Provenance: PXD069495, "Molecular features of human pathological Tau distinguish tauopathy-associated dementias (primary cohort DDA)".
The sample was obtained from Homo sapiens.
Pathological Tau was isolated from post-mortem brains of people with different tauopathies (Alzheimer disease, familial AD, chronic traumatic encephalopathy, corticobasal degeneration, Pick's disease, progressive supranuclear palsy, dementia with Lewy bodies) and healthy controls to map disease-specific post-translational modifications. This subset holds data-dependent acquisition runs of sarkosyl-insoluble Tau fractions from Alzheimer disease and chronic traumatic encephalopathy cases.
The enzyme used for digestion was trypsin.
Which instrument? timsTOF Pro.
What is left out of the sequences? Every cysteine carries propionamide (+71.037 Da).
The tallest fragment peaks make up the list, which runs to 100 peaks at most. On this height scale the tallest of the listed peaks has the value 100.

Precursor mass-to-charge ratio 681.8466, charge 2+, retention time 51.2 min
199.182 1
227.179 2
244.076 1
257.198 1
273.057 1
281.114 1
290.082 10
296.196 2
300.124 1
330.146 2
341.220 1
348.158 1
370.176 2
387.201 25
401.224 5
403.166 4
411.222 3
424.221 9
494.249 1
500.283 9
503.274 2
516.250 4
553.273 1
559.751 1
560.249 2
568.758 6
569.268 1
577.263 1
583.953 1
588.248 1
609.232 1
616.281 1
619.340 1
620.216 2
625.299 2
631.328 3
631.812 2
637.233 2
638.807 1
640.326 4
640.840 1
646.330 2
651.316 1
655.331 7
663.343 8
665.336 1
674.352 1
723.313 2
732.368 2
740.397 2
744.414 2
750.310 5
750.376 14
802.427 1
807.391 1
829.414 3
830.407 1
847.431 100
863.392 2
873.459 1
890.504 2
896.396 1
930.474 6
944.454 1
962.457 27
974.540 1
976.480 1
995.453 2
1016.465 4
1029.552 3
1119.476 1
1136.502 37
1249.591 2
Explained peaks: y3 (387.20), y4 (500.28), y5 (663.34), y6 (750.38), y7 (847.43), y7^2 (424.22), y8 (962.46), y9 (1136.50), y9^2 (568.76), y10 (1249.59), y10^2 (625.30), b2 (227.18), b3 (401.22), b4 (516.25), b7 (863.39), b8 (976.48), y3-NH3 (370.18), y5-NH3 (646.33), y6-H2O (732.37), y7-H2O (829.41), y7-NH3 (830.41), y8-H2O (944.45), y9-NH3 (1119.48), y9-H2O^2 (559.75), y9-NH3^2 (560.25), y10-H2O^2 (616.28), a2 (199.18), internal CD (290.08), internal PSY-H2O (330.15), internal PSY (348.16), internal ICD (403.17)
Candidate: LICDPSYIPDR
Chance of being right: 99%
Lower-ranked matches: none
Modifications: only the fixed ones
Formula: C60H95N15O19S
Calculated monoisotopic mass: 1361.6649 Da
Precursor mass error: +10.1 ppm
Backbone bonds with an ion: 8 of 10
Species: Homo sapiens
Measured neutral mass: 1361.679 Da
Peptide ends: one end was not made by the enzyme